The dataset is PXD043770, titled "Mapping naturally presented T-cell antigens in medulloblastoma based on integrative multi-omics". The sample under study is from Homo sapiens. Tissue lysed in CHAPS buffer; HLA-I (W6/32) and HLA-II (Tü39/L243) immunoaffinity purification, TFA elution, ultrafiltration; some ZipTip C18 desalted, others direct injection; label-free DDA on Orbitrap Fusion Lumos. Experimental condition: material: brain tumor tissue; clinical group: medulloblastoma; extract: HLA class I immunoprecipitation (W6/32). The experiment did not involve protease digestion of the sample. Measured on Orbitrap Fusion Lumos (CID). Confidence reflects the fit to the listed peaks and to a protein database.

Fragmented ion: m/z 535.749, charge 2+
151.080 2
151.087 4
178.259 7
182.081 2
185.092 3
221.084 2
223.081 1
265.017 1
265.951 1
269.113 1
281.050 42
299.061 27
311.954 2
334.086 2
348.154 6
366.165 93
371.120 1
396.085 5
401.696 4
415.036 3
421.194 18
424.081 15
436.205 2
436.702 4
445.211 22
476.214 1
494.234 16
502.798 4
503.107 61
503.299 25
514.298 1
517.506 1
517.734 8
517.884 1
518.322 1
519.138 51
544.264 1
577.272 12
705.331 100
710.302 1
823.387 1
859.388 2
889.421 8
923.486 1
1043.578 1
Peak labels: 182.081 = y1, 185.092 = PS internal, 269.113 = y2, 348.154 = y3-18, 366.165 = y3, 401.696 = b7^2+, 421.194 = y7-18^2+, 436.205 = b8-18^2+, 436.702 = b8-17^2+, 445.211 = b8^2+, 476.214 = y4-18, 494.234 = HEVQ internal, 577.272 = b5, 705.331 = b6, 859.388 = y7, 889.421 = b8
Peptide call: NPHEVQPSY (99%)
Elemental formula: C47H67N13O16; Monoisotopic mass: 1069.4829 Da; Explained intensity: 52%; Bonds covered: 5 of 8; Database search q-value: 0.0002; Neutral mass: 1069.483 Da; Residues whose order the peaks leave open: N1-P2, H3-V5